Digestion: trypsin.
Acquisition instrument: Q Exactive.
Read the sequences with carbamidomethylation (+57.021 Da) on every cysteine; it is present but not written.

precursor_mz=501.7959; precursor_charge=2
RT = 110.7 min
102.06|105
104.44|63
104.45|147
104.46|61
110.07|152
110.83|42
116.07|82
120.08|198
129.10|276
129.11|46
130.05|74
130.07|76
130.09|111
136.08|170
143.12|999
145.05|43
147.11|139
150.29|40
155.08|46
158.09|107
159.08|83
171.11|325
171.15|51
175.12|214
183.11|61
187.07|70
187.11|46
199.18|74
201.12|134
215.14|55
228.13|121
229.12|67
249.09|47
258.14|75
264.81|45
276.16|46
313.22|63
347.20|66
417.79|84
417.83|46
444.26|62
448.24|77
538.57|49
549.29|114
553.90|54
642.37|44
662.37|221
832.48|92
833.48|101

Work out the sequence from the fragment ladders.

A neutral mass of 1001.577 Da follows from the precursor at m/z 501.7959 with charge 2+.

y series, read from the C-terminus, starting from water plus a proton (19.018):
y1 147.11: +128.09 = K
y2 276.16: +129.05 = E
y3 347.20: +71.04 = A
y4 448.24: +101.04 = T
y5 549.29: +101.05 = T
y6 662.37: +113.08 = L/I
y8 832.48: +170.11 = a gap that fits A + V, or G + L/I (order open)
Gap between the last y ion and the whole peptide (MH+): 170.10 = a gap that fits A + V, or G + L/I (order open)

b fragments, read from the N-terminus, starting with one proton (1.007):
b2 171.11: +170.10 = a gap that fits A + V, or G + L/I (order open)
b3 228.13: +57.02 = G

Given the precursor mass, the b ion at 228.13 and the y ion at 662.37 break bonds that are 113.09 apart: L/I

Reading, N- to C-terminus: (170.10 Da)GLLTTAEK (unresolved stretches are given as masses). Leu and Ile weigh the same, so both are written L.

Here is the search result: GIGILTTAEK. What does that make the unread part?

GI accounts for the 170.10 gap (calc. 170.106).
Whole peptide: calculated 1001.576 Da, measured 1001.577.

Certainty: very strong, 99%
Labelled peaks: y1+ = 147.11, y2+ = 276.16, y3+ = 347.20, y4+ = 448.24, y5+ = 549.29, y6+ = 662.37, y8+ = 832.48, b2+ = 171.11, b3+ = 228.13, y1-H2O+ = 129.10, y1-NH3+ = 130.09, y2-H2O+ = 258.14, a2+ = 143.12, LT internal = 215.14, imm. E = 102.06